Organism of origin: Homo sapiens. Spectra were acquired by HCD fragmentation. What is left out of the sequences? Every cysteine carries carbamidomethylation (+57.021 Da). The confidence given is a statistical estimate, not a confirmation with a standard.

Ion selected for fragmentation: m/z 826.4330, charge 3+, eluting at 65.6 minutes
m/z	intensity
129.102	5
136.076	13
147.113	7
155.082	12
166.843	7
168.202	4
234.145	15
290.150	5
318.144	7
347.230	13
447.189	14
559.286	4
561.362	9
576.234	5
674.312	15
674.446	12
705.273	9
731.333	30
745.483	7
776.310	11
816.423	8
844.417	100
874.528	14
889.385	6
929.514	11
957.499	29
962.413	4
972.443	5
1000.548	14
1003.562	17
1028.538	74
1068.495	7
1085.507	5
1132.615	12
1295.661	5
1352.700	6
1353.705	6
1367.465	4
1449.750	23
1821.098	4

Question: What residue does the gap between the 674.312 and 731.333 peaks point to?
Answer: Peak-to-peak difference 57.021; matches glycine (G), residue mass 57.021.

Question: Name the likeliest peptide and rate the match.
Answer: SREVSDGIIAPGYEEEALTILSK 99%

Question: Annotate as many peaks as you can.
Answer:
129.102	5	y1-H2O
136.076	13	Imm-Y
147.113	7	y1
155.082	12	internal-PG
166.843	7	unknown
168.202	4	unknown
234.145	15	y2
290.150	5	unknown
318.144	7	internal-PGY
347.230	13	y3
447.189	14	internal-PGYE
559.286	4	b5
561.362	9	y5
576.234	5	internal-PGYEE
674.312	15	b6
674.446	12	y6
705.273	9	internal-PGYEEE
731.333	30	b7
745.483	7	y7
776.310	11	unknown
816.423	8	a8
844.417	100	b8
874.528	14	y8
889.385	6	unknown
929.514	11	unknown
957.499	29	b9
962.413	4	unknown
972.443	5	unknown
1000.548	14	a10
1003.562	17	y9
1028.538	74	b10
1068.495	7	unknown
1085.507	5	unknown
1132.615	12	y10
1295.661	5	unknown
1352.700	6	y12
1353.705	6	y12 M+1
1367.465	4	unknown
1449.750	23	y13
1821.098	4	unknown

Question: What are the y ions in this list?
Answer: y1, y2, y3, y5, y6, y7, y8, y9, y10, y12 and y13.

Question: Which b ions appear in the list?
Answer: b5, b6, b7, b8, b9 and b10.

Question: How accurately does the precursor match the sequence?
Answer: The calculated m/z equals 826.4305; accordingly, the error equals +3.0 ppm.

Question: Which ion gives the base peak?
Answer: The ion b8 gives the peak at m/z 844.417; it corresponds to the first 8 residues (SREVSDGI), charge 1+.